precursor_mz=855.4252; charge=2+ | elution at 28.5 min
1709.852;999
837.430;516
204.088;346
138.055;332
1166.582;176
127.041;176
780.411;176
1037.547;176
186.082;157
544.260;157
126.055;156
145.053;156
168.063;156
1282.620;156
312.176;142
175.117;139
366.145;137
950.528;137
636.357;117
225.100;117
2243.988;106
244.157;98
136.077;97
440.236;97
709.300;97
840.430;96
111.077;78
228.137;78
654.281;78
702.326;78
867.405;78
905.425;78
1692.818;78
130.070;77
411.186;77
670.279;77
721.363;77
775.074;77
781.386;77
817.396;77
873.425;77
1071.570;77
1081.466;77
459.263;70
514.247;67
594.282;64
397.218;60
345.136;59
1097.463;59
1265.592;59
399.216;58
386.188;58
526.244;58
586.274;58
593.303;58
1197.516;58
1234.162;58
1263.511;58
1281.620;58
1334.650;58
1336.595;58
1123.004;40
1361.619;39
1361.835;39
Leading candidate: SVELDESLGGSPVQHR
How sure: very high, 99%
Calculated mass: 1708.8380 Da | Error: -1.3 ppm | Matched intensity: 39% | Bonds covered: 10 of 15 | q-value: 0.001 | Protein: Sulfatase 1A (A0A1Z5L0G8) | Measured neutral mass: 1708.836 Da
Explained peaks: precursor at 1709.85, y8 at 837.43, y11 at 1166.58, y7 at 780.41, y10 at 1037.55, b5 at 544.26, y2 at 312.18, y1 at 175.12, y9 at 950.53, y5 at 636.36, y3 at 440.24, b8 at 873.43, b5-H2O at 526.24, y12 at 1281.62

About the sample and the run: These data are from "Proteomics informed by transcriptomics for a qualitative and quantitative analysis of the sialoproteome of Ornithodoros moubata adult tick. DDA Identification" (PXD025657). This sample is of Ornithodoros moubata origin. The sample: material: saliva; time: adult. Protease for the digest: trypsin. The measurements were made on TripleTOF 6600.